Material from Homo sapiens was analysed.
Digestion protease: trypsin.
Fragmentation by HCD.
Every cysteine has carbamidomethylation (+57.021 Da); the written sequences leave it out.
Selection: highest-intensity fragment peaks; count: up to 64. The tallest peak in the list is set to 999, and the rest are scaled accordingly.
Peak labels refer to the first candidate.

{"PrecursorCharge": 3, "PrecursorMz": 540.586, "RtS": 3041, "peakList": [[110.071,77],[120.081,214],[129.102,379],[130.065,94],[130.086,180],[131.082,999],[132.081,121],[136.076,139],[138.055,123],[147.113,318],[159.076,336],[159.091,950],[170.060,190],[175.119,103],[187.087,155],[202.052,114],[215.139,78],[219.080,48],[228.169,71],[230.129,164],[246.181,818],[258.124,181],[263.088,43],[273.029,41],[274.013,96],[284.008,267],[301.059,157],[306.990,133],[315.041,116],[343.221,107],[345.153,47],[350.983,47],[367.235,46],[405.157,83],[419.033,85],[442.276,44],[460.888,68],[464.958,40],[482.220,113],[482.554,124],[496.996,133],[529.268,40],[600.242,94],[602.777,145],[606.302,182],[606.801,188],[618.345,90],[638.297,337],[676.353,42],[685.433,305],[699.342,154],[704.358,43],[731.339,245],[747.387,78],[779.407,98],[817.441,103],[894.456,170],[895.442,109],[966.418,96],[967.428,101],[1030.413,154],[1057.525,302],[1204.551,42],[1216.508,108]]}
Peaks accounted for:
147.113 y1 +K
246.181 y2 +V
618.345 y5 +KED
747.387 y6 +E
894.456 y7 +F
1057.525 y8 +Y
529.268 y8 2+
1204.551 y9 +M[Oxidation]
602.777 y9 2+
638.297 y10 2+ +A
731.339 y11 2+ +W
159.076 b2 +SA
345.153 b3 +W
129.102 y1-H2O
130.086 y1-NH3
228.169 y2-H2O
606.302 y10-CH4SO 2+
699.342 y11-CH4SO 2+
131.082 a2
219.080 internal AM[Oxidation]
230.129 internal AW-CO
258.124 internal AW
405.157 internal WAM[Oxidation]
120.081 immonium F
136.076 immonium Y
159.091 immonium W
606.801 y10-CH4SO 2+ M+1
Top hit: SAWAM[Oxidation]YFEKEDVK (99%)
Elemental formula: C74H106N16O23S | Monoisotopic mass: 1618.7337 Da | Matched intensity: 63% | Cleavages seen: 9 of 12 | Source protein: Large subunit GTPase 1 homolog (LSG1, Q9H089) | Residues: 223-235 | Taxon: Homo sapiens | Measured neutral mass: 1618.736 Da